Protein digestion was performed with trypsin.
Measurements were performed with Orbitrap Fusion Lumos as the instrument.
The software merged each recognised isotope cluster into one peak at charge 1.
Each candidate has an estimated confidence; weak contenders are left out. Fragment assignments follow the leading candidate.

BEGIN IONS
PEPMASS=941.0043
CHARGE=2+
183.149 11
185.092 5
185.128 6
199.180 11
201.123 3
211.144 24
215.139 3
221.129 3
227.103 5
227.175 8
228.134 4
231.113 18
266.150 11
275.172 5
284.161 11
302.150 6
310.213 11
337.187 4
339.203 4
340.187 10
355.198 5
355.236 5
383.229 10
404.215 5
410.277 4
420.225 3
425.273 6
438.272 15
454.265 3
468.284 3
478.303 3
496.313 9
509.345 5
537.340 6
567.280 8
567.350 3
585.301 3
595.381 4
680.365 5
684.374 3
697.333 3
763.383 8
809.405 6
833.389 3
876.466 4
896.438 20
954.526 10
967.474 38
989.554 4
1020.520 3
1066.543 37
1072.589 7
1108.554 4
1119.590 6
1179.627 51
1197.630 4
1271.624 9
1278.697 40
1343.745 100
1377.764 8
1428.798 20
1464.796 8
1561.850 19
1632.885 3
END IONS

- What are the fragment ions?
  y3+ +GAK at 275.172; y4+ +E at 404.215; y5+ +Y at 567.280; y6+ +L at 680.365; y7+ +E at 809.405; y8+ +S at 896.438; y9+ +A at 967.474; y10+ +V at 1066.543; y11+ +L at 1179.627; y12+ +V at 1278.697; y13+ +V at 1377.764; y14+ +S at 1464.796; y15+ +P at 1561.850; y16+ +A at 1632.885; y2-NH3+ at 201.123; b2-H2O+ at 231.113; b3-H2O+ at 302.150; b6-H2O+ at 585.301; b7-H2O+ at 684.374; a2+ at 221.129; internal PS at 185.092; internal PSV-H2O at 266.150; internal PSV at 284.161; internal APSV at 355.198; internal PSVV at 383.229; internal PSVVL at 496.313; internal PSVVLV at 595.381

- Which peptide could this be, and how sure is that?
  FTAPSVVLVASELYEGAK - 99%

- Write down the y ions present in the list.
  y3, y4, y5, y6, y7, y8, y9, y10, y11, y12, y13, y14, y15 and y16.